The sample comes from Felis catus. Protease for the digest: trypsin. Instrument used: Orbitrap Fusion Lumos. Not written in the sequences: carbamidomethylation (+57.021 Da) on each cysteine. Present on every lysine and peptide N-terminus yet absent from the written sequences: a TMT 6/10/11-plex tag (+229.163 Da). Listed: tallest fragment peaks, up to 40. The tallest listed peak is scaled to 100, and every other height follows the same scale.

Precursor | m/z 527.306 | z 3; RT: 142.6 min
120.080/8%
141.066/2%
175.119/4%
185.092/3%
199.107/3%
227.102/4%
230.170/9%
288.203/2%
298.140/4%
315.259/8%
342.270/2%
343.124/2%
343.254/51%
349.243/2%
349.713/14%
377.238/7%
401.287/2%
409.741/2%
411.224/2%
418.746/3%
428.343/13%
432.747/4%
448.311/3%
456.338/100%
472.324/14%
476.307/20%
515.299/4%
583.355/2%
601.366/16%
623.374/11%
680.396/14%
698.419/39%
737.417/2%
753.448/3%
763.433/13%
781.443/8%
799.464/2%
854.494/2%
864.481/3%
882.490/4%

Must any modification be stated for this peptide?
Negative.

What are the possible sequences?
{"FVFGTTPEAILR": "99%"}

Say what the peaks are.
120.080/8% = imm F
141.066/2% = ?
175.119/4% = y1
185.092/3% = ?
199.107/3% = internal TP
227.102/4% = internal PE
230.170/9% = cleaved tag
288.203/2% = y2
298.140/4% = internal PEA
315.259/8% = ?
342.270/2% = ?
343.124/2% = ?
343.254/51% = ?
349.243/2% = a1
349.713/14% = y6 2+
377.238/7% = b1
401.287/2% = y3
409.741/2% = ?
411.224/2% = internal PEAI
418.746/3% = ?
428.343/13% = ?
432.747/4% = ?
448.311/3% = a2
456.338/100% = ?
472.324/14% = y4
476.307/20% = b2
515.299/4% = ?
583.355/2% = y5-H2O
601.366/16% = y5
623.374/11% = b3
680.396/14% = b4
698.419/39% = y6
737.417/2% = ?
753.448/3% = a5
763.433/13% = b5-H2O
781.443/8% = b5
799.464/2% = y7
854.494/2% = a6
864.481/3% = b6-H2O
882.490/4% = b6